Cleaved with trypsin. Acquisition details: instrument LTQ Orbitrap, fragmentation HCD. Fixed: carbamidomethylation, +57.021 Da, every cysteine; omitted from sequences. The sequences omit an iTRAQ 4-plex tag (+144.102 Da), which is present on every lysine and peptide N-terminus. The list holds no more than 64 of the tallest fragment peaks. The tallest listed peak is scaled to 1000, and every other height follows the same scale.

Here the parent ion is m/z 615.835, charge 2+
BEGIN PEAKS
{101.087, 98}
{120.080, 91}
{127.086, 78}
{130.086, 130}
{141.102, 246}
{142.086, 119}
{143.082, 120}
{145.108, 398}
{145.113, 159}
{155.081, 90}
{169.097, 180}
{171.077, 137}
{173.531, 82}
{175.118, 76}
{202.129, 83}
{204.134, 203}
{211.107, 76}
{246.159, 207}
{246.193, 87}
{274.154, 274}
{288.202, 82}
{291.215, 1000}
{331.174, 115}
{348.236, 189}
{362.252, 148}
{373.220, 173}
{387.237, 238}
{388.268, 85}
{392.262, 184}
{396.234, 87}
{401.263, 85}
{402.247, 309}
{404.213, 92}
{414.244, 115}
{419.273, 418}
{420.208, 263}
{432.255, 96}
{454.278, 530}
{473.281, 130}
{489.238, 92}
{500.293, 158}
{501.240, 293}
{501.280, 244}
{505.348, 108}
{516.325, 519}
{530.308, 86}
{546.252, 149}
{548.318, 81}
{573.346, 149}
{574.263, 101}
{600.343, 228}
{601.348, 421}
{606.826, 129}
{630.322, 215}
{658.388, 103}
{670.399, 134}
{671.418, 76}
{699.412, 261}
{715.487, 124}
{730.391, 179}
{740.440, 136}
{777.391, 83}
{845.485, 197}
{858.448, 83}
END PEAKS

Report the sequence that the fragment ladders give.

For precursor m/z 615.835 and charge 2+: neutral mass 1229.655 Da.

Beginning at water plus a proton (19.018), read the y ions from the C-terminus:
y1 291.215: +272.197 = K(+144.10)
y2 454.278: +163.063 = Y
y3 601.348: +147.070 = F
y4 730.391: +129.043 = E
y5 858.448: +128.057 = Q
From the last y ion up to MH+: 372.21 = perhaps D + L/I, or E + V, or M + P, after taking off the terminal +144.10 (order unknown)

b ladder as read from the N-terminus, with a proton (1.007) as the base:
b1 274.154: +273.147 = E with the terminal +144.10
b2 373.220: +99.066 = V
b3 501.280: +128.060 = Q
b4 630.322: +129.042 = E
b5 777.391: +147.069 = F
Taking water and the last b ion from MH+ leaves 435.26 = perhaps K(+144.10) + Y (order unknown)

Matched to EVQEFYK, 1229.654 Da calc.

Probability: 0.99
Ions assigned: 120.08: imm F | 145.11: tag ion | 246.16: a_1 | 274.15: b_1 | 291.22: y_1 | 373.22: b_2 | 454.28: y_2 | 473.28: a_3 | 501.28: b_3 | 601.35: y_3 | 606.83: parent-18^2 | 630.32: b_4 | 730.39: y_4 | 777.39: b_5 | 858.45: y_5